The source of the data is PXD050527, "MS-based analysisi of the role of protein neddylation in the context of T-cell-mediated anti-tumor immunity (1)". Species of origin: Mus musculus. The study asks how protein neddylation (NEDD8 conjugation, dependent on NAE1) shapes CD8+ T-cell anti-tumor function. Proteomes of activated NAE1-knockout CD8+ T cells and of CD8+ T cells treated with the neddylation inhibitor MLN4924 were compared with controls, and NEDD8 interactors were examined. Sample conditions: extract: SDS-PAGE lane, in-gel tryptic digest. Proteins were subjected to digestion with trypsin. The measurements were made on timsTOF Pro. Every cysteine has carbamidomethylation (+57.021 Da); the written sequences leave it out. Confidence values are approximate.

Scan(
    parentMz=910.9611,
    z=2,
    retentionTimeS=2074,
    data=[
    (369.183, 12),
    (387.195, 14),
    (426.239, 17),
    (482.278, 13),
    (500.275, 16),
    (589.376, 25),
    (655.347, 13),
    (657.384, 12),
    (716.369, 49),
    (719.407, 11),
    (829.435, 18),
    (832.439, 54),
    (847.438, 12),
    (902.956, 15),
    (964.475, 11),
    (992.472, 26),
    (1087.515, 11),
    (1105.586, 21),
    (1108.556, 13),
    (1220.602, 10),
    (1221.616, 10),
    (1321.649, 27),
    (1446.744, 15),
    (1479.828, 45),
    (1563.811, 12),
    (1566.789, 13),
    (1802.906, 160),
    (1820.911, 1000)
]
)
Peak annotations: 369.18 (b3-H2O+), 387.20 (b3+), 500.28 (b4+), 829.44 (b7+), 832.44 (y7+), 992.47 (y8+), 1220.60 (y10+), 1221.62 (y10+ isotope), 1321.65 (y11+), 1820.91 (p+)
Suggested sequence: EKEITDLCNELESLK (probable)
Modified residues: only the fixed ones
Elemental formula: C76H129N19O30S
Calculated monoisotopic mass: 1819.8873 Da
Precursor error: +11.1 ppm
Explained intensity: 72%
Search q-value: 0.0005
Neutral mass: 1819.908 Da
Order not shown by the fragments: E1-E3, D6-L7, N9-K15